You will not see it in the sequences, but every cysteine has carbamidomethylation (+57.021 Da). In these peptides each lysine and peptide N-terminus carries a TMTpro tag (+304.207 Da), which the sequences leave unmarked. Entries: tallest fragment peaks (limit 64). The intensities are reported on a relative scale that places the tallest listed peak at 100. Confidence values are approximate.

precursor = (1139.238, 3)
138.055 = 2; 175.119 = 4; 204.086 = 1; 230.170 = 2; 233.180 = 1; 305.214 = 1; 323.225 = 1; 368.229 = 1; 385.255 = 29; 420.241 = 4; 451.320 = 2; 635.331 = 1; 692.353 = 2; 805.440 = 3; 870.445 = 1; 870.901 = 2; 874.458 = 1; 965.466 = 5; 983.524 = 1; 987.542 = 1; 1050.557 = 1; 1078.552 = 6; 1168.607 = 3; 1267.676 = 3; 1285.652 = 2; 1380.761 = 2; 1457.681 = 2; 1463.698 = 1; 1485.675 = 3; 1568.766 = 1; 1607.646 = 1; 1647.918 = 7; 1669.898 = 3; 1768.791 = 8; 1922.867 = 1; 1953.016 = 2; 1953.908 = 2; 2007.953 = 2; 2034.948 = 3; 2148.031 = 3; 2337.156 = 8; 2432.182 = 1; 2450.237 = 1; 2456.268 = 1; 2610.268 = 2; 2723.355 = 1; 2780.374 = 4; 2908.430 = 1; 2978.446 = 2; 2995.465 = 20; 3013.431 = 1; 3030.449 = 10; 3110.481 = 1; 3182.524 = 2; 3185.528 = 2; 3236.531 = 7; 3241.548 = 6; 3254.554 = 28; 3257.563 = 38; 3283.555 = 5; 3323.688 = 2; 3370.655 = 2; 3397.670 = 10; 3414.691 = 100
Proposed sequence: DSQGLCIPCQPGEPGLLVGQINQQDPLR + a sodium ion in place of a proton (+21.982 Da) (site open)
How sure: 0.90
Could also be: none close
Protein match: Long-chain fatty acid transport protein 1 (Slc27a1, P97849) | Location: 434-461 | Protein's organism: Rattus norvegicus | Measured neutral mass: 3414.692 Da
Identified fragments:
y3: 385.255
b13: 1768.791
y15: 1647.918
b7: 1078.552
b6: 965.466
y1: 175.119
b1: 420.241
y10: 1168.607
y11: 1267.676
b5: 805.440
y12: 1380.761
y18: 1953.016
y27-H2O: 2978.446
b4: 692.353
b15: 1922.867
y7: 870.445
b26-H2O: 3110.481
whole tag: 305.214
b25-H2O: 3013.431
y3-NH3: 368.229
b3: 635.331
y8: 983.524
a7: 1050.557
b10: 1463.698

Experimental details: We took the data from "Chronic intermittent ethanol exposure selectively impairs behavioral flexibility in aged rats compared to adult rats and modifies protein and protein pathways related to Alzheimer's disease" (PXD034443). Sample origin: Rattus norvegicus. Sample details: material: hippocampus; time: aged (70 weeks old at start); tmt mix: ethanol gavage and water gavage rats; fraction: 21. Protein digestion was performed with trypsin. Data were collected on Q Exactive HF.